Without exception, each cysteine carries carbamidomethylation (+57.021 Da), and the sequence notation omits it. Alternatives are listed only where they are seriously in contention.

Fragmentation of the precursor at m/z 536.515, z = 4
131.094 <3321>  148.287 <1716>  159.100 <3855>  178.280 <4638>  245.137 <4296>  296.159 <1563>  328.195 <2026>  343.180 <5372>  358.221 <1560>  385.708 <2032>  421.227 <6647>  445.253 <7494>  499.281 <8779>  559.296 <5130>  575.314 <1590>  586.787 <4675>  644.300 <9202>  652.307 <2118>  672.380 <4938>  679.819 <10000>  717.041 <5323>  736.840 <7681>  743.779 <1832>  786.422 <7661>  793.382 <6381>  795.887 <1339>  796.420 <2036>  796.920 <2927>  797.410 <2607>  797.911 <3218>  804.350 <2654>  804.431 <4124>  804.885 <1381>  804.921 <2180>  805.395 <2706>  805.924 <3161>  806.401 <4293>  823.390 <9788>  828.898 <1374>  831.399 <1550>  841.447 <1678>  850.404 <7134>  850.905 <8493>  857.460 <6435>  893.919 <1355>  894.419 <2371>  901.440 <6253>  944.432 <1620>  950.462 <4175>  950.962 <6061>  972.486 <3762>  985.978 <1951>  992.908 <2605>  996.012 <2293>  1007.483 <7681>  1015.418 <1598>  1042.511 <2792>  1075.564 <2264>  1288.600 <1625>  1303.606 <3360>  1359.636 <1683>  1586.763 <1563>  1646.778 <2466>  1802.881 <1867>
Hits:
1. MPPRRDAM[+15.9949]PSDANLNSINK, probability 99%
Modified residues: oxidation on M8 | Molecular formula: C87H147N29O30S2 | Theoretical neutral mass: 2142.0310 Da | Cleavages seen: 14 of 18
Fragment assignments: 131.094 [z1], 245.137 [z2], 328.195 [c5^2], 343.180 [c3], 358.221 [z3], 385.708 [c6^2], 421.227 [c7^2], 445.253 [z4], 499.281 [c4], 559.296 [z5], 575.314 [y5], 586.787 [c10^2], 644.300 [c11^2], 652.307 [z12^2], 672.380 [z6], 679.819 [c12^2], 736.840 [c13^2], 786.422 [z7], 793.382 [c14^2], 823.390 [z15^2], 841.447 [c7], 850.404 [c15^2], 850.905 [c15^2 M+1], 857.460 [z8], 893.919 [c16^2], 894.419 [c16^2 M+1], 901.440 [z16^2], 950.462 [c17^2], 950.962 [c17^2 M+1], 972.486 [z9], 1007.483 [c18^2], 1303.606 [z12], 1646.778 [z15+H], 1802.881 [z16+H]

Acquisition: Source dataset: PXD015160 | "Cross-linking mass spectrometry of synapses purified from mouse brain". The material is from Mus musculus. The sample: material: hippocampal synaptosomes; treatment: DSSO cross-linking. Digestion enzyme: trypsin. Instrument = LTQ Orbitrap; fragmentation = ETD.